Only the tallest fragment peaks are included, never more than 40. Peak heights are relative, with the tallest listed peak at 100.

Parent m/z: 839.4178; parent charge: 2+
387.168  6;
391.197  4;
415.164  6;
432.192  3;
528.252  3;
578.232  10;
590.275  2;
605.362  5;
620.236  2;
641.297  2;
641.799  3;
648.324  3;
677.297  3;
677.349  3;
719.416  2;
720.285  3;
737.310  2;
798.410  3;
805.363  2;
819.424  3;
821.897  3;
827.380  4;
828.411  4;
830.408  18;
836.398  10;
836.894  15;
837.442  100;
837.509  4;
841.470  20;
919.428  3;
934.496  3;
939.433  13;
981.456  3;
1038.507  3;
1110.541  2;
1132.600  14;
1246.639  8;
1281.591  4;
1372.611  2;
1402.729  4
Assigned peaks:
* 605.362 = y5
* 719.416 = y6 +N
* 934.496 = y8 +SQ
* 1132.600 = y10 +PT
* 1246.639 = y11 +N
* 1402.729 = y13 +GV
* 432.192 = b4
* 415.164 = b4-17
* 830.408 = parent-18^2
Likeliest peptide: QM[Oxidation]GVNPTSQNPTLFK (90%)
Molecular formula: C72H116N20O24S | Calculated monoisotopic mass: 1676.8192 Da | Explained intensity: 20% | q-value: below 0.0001 | Observed mass: 1676.821 Da | Residues whose order the peaks leave open: Q1-M2, G3-V4, P6-T7, S8-Q9, P11-K15

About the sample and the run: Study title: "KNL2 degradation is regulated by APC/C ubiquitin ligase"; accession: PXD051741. Derived from Arabidopsis thaliana. Sample details: extract: IgG bead affinity purification, in-gel tryptic digest. Digested with trypsin. These spectra were measured on maXis.